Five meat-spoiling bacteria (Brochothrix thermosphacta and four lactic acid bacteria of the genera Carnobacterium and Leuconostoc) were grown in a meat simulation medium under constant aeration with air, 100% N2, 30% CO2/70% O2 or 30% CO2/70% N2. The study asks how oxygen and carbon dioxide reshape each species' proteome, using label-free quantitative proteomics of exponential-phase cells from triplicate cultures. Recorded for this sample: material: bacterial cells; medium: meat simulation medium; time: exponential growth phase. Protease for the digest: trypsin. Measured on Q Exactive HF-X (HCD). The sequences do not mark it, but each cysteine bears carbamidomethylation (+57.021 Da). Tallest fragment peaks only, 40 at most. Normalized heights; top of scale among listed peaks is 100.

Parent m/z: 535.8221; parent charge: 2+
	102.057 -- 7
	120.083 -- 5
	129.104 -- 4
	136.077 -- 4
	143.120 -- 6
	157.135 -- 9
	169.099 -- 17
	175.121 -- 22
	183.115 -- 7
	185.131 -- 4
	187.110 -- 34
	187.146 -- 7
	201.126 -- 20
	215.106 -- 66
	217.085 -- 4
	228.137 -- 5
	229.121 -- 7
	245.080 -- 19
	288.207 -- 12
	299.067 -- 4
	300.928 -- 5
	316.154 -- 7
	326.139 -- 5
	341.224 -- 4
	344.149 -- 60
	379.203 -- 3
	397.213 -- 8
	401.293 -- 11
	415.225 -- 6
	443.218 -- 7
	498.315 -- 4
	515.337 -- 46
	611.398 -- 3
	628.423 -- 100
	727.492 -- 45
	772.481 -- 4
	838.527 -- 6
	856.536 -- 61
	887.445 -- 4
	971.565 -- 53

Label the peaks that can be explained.
102.057: imm E, 175.121: y1, 187.110: a2, 201.126: int EV-CO, 215.106: b2, 217.085: int DE-CO, 228.137: int LN, 229.121: int EV, 245.080: int DE, 288.207: y2, 316.154: a3, 326.139: b3-H2O, 341.224: int LNL, 344.149: b3, 401.293: y3, 415.225: a4, 443.218: b4, 498.315: y4-NH3, 515.337: y4, 611.398: y5-NH3, 628.423: y5, 727.492: y6, 838.527: y7-H2O, 856.536: y7, 971.565: y8

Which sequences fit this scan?
- VDEVLNLIR	very strong